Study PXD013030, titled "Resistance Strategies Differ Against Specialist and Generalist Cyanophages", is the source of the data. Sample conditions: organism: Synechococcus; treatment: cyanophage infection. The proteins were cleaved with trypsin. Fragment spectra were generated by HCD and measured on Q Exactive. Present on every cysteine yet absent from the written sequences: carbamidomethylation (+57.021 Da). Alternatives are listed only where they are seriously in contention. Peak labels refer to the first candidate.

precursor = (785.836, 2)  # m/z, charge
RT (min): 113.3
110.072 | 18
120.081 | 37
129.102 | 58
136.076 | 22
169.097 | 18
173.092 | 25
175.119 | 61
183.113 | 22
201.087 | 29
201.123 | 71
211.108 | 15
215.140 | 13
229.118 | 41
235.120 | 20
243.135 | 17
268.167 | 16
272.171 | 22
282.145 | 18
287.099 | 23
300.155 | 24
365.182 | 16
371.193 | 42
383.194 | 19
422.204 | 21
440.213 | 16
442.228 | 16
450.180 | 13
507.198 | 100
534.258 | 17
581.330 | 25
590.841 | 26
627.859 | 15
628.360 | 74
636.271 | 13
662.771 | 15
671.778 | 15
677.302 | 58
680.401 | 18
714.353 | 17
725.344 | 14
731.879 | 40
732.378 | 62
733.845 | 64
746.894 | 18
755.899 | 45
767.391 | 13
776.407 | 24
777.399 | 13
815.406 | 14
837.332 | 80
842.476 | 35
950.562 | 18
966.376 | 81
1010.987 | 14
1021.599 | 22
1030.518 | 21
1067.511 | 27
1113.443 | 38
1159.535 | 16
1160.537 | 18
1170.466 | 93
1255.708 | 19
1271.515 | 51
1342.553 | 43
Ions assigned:
imm(F): 120.081
int. AT: 173.092
y1: 175.119
a2: 201.123
b2-H2O: 211.108
b2: 229.118
b3-H2O: 282.145
b3: 300.155
b4-H2O: 383.194
b5-H2O: 440.213
y3: 450.180
y4: 507.198
y12-H2O++: 662.771
y12++: 671.778
y6: 677.302
y7: 837.332
y8: 966.376
y9: 1113.443
y10: 1170.466
y11: 1271.515
y12: 1342.553
Ranking: {"EVATGFECGIGCDR": "99%"}
Mods: only the fixed ones | Calculated mass: 1569.6552 Da | Share of listed intensity explained: 46% | Bonds covered: 10 of 13 | Precursor neutral mass: 1569.657 Da